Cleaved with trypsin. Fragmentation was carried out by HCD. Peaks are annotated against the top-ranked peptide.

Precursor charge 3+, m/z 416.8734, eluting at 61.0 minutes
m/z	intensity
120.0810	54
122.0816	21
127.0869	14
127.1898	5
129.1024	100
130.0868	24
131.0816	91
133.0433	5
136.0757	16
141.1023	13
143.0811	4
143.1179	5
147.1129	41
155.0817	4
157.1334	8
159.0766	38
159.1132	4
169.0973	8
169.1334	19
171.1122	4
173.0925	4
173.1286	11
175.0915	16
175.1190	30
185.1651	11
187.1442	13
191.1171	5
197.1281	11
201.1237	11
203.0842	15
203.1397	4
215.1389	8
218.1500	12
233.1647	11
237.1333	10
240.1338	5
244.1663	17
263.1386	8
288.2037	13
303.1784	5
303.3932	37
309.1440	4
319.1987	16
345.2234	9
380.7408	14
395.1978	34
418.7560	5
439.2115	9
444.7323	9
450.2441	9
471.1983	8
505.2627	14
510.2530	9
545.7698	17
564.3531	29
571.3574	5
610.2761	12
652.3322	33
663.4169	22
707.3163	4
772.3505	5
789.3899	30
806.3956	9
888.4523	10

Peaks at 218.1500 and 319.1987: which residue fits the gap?
Observed difference: 101.0487. Matching residue: threonine (T). Residue mass: 101.0477.

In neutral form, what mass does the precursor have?
With 1.00728 as the proton mass, (m/z − 1.00728) × 3 = 1247.598 Da.

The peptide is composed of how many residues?
It contains 12 residues.

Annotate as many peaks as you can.
- y1 +K, 147.11
- y2 +A, 218.15
- y3 +T, 319.20
- y5 +AD, 505.26
- y6 +F, 652.33
- y7 +H, 789.39
- y7^2, 395.20
- y8 +V, 888.45
- y8^2, 444.73
- y9^2 +M, 510.25
- y10^2 +A, 545.77
- b2 +SA, 159.08
- y1-H2O, 129.10
- y1-NH3, 130.09
- y2-NH3, 201.12
- a2, 131.08
- int(AA), 143.08
- int(TA-H2O), 155.08
- int(TA), 173.09
- int(AM-CO), 175.09
- int(AM), 203.08
- int(VH), 237.13
- int(AMVH), 439.21
- int(HFAD), 471.20
- Imm-F, 120.08

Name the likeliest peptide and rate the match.
SAAMVHFADTAK
Reliability: confident, 99%
Not ruled out: none in contention

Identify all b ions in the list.
b2.